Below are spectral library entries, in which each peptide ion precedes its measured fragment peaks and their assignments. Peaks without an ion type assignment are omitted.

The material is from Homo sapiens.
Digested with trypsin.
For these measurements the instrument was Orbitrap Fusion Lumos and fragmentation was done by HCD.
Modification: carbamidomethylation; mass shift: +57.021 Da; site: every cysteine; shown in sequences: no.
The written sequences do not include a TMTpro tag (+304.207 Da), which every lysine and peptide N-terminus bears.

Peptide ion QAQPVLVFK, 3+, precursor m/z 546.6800
120.081 (6%) immonium F
169.134 (30%) internal PV-CO
185.165 (5%) internal VL-CO
197.128 (11%) internal PV
200.103 (4%) internal AQ
213.160 (2%) internal VL
305.215 (5%) whole tag
310.213 (8%) internal PVL
433.274 (25%) b1+
451.321 (34%) y1+
504.311 (19%) b2+
598.389 (58%) y2+
604.375 (7%) a3+
632.369 (100%) b3+
697.457 (25%) y3+
729.422 (2%) b4+
800.495 (4%) a5+
810.541 (20%) y4+
828.490 (20%) b5+
941.574 (8%) b6+
1006.661 (3%) y6+
Probability correct: 0.99